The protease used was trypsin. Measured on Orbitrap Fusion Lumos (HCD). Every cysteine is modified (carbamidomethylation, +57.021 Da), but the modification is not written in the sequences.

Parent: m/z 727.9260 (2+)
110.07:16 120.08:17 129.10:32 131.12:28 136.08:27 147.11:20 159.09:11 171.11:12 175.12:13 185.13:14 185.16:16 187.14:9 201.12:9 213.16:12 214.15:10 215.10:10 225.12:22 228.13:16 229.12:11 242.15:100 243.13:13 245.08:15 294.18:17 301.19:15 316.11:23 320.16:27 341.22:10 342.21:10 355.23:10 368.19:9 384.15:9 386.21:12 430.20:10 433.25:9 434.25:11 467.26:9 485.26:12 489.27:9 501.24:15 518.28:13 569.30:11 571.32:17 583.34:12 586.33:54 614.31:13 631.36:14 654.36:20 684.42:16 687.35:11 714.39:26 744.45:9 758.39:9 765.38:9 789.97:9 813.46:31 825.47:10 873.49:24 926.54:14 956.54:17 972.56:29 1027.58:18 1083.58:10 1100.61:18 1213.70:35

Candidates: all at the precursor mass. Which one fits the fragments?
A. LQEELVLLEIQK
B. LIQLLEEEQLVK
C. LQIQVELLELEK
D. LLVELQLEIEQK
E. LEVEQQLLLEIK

Which one? C, LQIQVELLELEK. Matched ions (b and y): 4 for A, 3 for B, 10 for C, 1 for D and 3 for E.

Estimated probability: 0.99
Peak identities:
- y(1)-H2O, 129.10
- y(1), 147.11
- a(2), 214.15
- b(2)-NH3, 225.12
- b(2), 242.15
- internal IQV, 341.22
- b(3), 355.23
- y(4), 518.28
- y(5), 631.36
- y(6), 744.45
- y(7), 873.49
- y(8), 972.56
- y(9)-NH3, 1083.58
- y(9), 1100.61
- y(10), 1213.70